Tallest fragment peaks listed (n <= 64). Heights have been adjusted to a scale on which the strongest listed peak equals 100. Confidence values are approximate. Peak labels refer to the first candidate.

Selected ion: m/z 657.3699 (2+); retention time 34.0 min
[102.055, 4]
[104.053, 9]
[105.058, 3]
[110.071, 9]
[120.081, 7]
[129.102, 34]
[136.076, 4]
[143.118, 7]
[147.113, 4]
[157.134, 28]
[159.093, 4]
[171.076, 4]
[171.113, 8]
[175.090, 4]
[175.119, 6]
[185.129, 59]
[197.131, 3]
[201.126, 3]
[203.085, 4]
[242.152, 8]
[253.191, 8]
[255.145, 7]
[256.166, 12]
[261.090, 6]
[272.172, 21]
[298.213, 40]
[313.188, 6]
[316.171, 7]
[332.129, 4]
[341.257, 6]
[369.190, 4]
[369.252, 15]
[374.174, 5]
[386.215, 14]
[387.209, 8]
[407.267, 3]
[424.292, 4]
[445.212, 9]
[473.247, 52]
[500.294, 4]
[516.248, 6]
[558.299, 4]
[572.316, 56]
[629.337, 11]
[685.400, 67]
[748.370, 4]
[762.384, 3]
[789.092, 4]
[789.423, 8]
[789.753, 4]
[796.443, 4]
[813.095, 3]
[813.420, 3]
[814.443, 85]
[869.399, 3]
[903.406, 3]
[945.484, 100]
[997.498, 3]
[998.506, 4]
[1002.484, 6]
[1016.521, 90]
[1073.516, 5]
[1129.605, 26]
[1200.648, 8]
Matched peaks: 175.119 y1 +R | 272.172 y2 +P | 386.215 y3 +N | 473.247 y4 +S | 572.316 y5 +V | 685.400 y6 +L | 814.443 y7 +E | 945.484 y8 +M | 1016.521 y9 +A | 1129.605 y10 +L | 1200.648 y11 +A | 185.129 b2 +LA | 298.213 b3 +L | 369.252 b4 +A | 500.294 b5 +M | 629.337 b6 +E | 255.145 y2-NH3 | 369.190 y3-NH3 | 998.506 y9-H2O | 157.134 a2 | 341.257 a4 | 175.090 int(AM-CO) | 203.085 int(AM) | 256.166 int(ALA) | 261.090 int(ME) | 316.171 int(LAM) | 332.129 int(AME) | 374.174 int(MEL) | 387.209 int(ALAM) | 445.212 int(LAME) | 102.055 imm. E | 104.053 imm. M
Peptide call: LALAMELVSNPR [confident]
Mods: none
Molecular formula: C57H100N16O17S
Theoretical neutral mass: 1312.7173 Da
Precursor mass error: +6.0 ppm
Bond coverage: 11 of 11
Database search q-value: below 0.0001
From protein: ABC transporter related (Amuc_0963, B2UQR0)
Protein positions: 146-157
Taxon: Akkermansia muciniphila
Neutral mass: 1312.725 Da

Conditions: Taxon: Akkermansia muciniphila ATCC BAA-835. Conditions of this sample: strain: MucT (ATCC BAA-835); material: cells; medium: basal medium; treatment: vehicle control; time: 12 h. Cleaved with trypsin. Instrument: Orbitrap Exploris 480 (fragmentation by HCD).